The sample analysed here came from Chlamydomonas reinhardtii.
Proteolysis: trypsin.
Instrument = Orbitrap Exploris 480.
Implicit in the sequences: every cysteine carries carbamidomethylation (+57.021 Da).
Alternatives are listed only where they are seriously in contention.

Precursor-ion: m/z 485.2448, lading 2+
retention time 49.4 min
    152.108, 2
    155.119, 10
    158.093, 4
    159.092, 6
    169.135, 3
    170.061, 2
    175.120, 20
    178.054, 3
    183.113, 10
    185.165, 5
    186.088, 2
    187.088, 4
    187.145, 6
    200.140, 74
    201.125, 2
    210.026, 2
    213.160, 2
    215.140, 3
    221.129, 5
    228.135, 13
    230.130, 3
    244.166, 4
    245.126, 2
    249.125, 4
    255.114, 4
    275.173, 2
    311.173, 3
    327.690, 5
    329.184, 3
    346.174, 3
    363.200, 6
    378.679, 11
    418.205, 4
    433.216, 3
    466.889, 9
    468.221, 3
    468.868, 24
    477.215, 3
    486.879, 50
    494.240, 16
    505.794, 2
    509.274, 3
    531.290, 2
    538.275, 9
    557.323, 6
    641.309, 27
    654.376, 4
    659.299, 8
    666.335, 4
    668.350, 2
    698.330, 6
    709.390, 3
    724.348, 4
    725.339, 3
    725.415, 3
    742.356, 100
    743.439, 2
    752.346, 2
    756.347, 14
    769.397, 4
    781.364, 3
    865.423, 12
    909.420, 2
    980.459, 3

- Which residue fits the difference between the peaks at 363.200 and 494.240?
  The difference is 131.040, which corresponds to methionine (M), residue mass 131.040.

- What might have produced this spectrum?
  NITFMTSR
Assignment confidence: confident

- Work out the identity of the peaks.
  742.356 y6 | 200.140 a2 | 641.309 y5 | 175.120 y1 | 494.240 y4 | 228.135 b2 | 363.200 y3 | 187.145 internal IT-CO | 221.129 internal TF-CO | 158.093 y1-NH3 | 249.125 internal TF | 724.348 y6-H2O | 215.140 internal IT | 311.173 b3-H2O | 346.174 y3-NH3 | 329.184 b3 | 477.215 y4-NH3 | 245.126 y2-NH3
Probable second peptide in the scan: AWM(+15.99)AAQDQPHER, 3+, precursor 485.89. Ions: 538.275 y4 | 666.335 y5 | 781.364 y6 | 909.420 y7 | 980.459 y8